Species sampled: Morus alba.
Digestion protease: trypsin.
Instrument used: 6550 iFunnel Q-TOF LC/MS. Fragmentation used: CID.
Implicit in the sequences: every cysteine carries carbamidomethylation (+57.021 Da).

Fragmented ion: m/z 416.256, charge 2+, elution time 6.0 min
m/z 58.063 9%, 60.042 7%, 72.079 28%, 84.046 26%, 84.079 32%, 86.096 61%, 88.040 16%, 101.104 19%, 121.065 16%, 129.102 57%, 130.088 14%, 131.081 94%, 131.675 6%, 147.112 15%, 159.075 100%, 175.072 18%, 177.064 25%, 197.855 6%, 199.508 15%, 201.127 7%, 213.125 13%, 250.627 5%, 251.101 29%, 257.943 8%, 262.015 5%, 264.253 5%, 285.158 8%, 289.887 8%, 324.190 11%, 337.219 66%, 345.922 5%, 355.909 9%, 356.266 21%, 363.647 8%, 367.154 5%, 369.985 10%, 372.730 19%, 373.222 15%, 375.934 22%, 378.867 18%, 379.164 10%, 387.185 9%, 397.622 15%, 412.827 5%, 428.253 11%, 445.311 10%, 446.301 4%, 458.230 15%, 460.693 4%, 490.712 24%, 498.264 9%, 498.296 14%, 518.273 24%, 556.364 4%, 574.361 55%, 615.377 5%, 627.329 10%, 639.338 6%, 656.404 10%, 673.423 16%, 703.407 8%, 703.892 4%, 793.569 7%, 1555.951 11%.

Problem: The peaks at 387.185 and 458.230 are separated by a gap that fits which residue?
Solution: The interval measures 71.045 and matches alanine (A), residue mass 71.037.

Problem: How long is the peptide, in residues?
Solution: Residues: 8.

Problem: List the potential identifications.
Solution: SAVEAVKK
Chance of being right: 90%
Other possibilities: nothing close

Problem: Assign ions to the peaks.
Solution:
mz,ion
72.079,V immonium
84.079,K-NH3 immonium
129.102,y1-H2O+
130.088,y1-NH3+
131.081,a2+
147.112,y1+
159.075,b2+
337.219,y6++
356.266,y3-H2O+
372.730,y7++
387.185,b4+
445.311,y4+
458.230,b5+
574.361,y5+
656.404,y6-NH3+
673.423,y6+

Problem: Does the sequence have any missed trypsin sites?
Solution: Number missed: 1, directly after K7.

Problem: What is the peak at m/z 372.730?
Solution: m/z 372.730 represents y7++, namely the last 7 residues (AVEAVKK), charge 2+.

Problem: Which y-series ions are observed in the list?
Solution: y1, y4, y5, y6 and y7.

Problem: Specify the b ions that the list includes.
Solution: b2, b4 and b5.